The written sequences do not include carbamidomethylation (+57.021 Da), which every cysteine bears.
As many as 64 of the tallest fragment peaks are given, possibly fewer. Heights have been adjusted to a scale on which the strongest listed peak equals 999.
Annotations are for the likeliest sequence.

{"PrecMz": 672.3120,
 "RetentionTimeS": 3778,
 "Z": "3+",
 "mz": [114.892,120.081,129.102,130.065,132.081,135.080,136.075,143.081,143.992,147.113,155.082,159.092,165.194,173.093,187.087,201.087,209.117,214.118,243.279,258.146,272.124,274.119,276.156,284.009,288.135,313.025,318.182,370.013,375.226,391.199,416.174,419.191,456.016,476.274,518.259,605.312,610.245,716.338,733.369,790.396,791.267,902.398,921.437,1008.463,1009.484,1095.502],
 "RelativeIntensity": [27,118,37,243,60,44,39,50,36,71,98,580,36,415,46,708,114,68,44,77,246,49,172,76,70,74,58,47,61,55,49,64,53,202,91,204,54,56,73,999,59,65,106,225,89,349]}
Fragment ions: 147.113 = y1 +K, 276.156 = y2 +E, 375.226 = y3 +V, 476.274 = y4 +T, 605.312 = y5 +E, 733.369 = y6 +Q, 790.396 = y7 +G, 921.437 = y8 +M, 1008.463 = y9 +S, 1095.502 = y10 +S, 201.087 = b2 +AE, 272.124 = b3 +A, 419.191 = b4 +F, 518.259 = b5 +V, 129.102 = y1-18, 258.146 = y2-18, 716.338 = b7-17, 902.398 = b8-17, 173.093 = a2, 391.199 = a4, 214.118 = internal VN, 274.119 = internal WS, 288.135 = internal TW, 318.182 = internal AFV, 120.081 = imm F, 159.092 = imm W
Likeliest peptide: AEAFVNTWSSMGQETVEK with an M+1 precursor 90%
Modified residues: none
Formula: C87H132N22O31S
Bond coverage: 14 of 17
Source protein: COMM domain-containing protein 10 (COMMD10, Q9Y6G5)
Location: 106-123
Measured neutral mass: 2013.914 Da (M+1 peak)
Stretches of unproven order: A1-E2, N6-W8

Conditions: Organism(s): Homo sapiens. Cleaved with trypsin. Frag. method: HCD.